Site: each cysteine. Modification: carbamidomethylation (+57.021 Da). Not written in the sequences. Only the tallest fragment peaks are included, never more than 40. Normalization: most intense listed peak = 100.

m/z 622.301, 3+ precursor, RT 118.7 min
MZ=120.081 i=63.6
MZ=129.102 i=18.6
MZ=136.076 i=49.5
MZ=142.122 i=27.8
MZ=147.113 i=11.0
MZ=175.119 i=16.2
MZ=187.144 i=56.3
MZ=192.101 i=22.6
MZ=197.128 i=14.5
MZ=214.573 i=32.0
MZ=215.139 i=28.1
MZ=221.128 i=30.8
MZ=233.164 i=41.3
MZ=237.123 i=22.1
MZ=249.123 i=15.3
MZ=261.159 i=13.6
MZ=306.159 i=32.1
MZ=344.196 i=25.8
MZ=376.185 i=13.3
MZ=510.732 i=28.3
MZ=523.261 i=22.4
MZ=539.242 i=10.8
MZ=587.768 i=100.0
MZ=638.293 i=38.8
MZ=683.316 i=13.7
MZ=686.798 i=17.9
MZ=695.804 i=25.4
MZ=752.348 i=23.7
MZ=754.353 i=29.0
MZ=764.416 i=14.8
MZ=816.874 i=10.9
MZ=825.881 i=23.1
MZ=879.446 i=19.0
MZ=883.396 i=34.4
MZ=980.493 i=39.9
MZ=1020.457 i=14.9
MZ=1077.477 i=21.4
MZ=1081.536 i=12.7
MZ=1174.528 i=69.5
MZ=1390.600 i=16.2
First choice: ITFIDTPGHEAFTEMR
Match confidence: secure, 99%
Modifications: none | Monoisotopic mass: 1863.8825 Da | Explained intensity: 74% | Backbone bonds with an ion: 12 of 15
Assigned peaks: 175.119 [y1+] | 306.159 [y2+] | 683.316 [y5+] | 754.353 [y6+] | 883.396 [y7+] | 1020.457 [y8+] | 510.732 [y8++] | 1077.477 [y9+] | 539.242 [y9++] | 1174.528 [y10+] | 587.768 [y10++] | 638.293 [y11++] | 1390.600 [y12+] | 695.804 [y12++] | 752.348 [y13++] | 825.881 [y14++] | 215.139 [b2+] | 686.798 [y12-H2O++] | 816.874 [y14-H2O++] | 197.128 [b2-H2O+] | 344.196 [b3-H2O+] | 187.144 [a2+] | 221.128 [int TF-CO] | 233.164 [int FI-CO] | 249.123 [int TF] | 261.159 [int FI] | 376.185 [int FID] | 120.081 [imm(F)]

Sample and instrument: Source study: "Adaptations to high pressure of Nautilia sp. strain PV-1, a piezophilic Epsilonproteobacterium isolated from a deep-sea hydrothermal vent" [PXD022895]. The specimen is from Nautilia sp. PV-1. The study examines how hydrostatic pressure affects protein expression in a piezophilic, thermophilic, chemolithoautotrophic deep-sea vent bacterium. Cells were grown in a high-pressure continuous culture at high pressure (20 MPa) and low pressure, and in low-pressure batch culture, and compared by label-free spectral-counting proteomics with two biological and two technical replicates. Conditions of this sample: strain: PV-1; material: cells; genome: NZ_CP026530. The digest was prepared with trypsin. Mass spectrometer used: Q Exactive HF.